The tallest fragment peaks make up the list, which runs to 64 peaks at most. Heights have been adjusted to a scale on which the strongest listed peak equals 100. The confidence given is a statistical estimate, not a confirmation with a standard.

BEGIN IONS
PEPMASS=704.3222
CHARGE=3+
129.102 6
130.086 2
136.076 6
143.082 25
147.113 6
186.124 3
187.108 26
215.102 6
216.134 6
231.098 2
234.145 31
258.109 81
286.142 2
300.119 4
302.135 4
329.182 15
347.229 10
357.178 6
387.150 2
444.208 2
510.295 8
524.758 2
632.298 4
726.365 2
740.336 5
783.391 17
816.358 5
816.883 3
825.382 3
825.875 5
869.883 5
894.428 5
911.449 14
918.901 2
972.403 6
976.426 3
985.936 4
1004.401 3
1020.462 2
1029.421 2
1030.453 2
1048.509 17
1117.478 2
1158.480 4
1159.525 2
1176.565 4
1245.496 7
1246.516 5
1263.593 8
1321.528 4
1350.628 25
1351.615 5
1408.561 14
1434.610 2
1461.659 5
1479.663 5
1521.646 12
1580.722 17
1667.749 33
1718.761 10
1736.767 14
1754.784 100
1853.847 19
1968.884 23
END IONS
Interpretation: AADVSSTESSQHQGSEYISK (confidence 99%)
Modified residues: none | Matched intensity: 84% | Bonds covered: 18 of 19 | Species: Trichoplusia ni | Precursor neutral mass: 2109.945 Da
Fragment annotation: 147.113 (y1) | 234.145 (y2) | 347.229 (y3) | 510.295 (y4) | 726.365 (y6) | 783.391 (y7) | 911.449 (y8) | 1048.509 (y9) | 524.758 (y9++) | 1176.565 (y10) | 1263.593 (y11) | 1350.628 (y12) | 1479.663 (y13) | 740.336 (y13++) | 1580.722 (y14) | 1667.749 (y15) | 1754.784 (y16) | 1853.847 (y17) | 1968.884 (y18) | 1020.462 (y19++) | 143.082 (b2) | 258.109 (b3) | 357.178 (b4) | 444.208 (b5) | 129.102 (y1-H2O) | 130.086 (y1-NH3) | 216.134 (y2-H2O) | 894.428 (y8-NH3) | 1461.659 (y13-H2O) | 825.382 (y15-H2O++) | 825.875 (y15-NH3++) | 1736.767 (y16-H2O) | 976.426 (y18-NH3++) | 329.182 (a4) | 187.108 (int VS) | 215.102 (int DV) | 231.098 (int TE) | 286.142 (int ADV) | 302.135 (int DVS) | 136.076 (Imm-Y)

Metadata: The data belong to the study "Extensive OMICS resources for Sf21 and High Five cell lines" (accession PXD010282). Species in the dataset: Spodoptera frugiperda and Trichoplusia ni. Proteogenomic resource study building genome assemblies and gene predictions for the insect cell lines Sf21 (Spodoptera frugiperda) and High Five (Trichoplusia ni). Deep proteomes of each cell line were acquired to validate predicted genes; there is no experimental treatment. Sample conditions: strain: High Five; material: cells; extract: tryptic peptides, high pH reversed-phase prefractionated; method: MaxQuant Andromeda peak list, HCD FTMS. Proteolytic enzyme: trypsin. Multiply charged fragments may be listed at their singly charged m/z, since the data were charge-deconvoluted.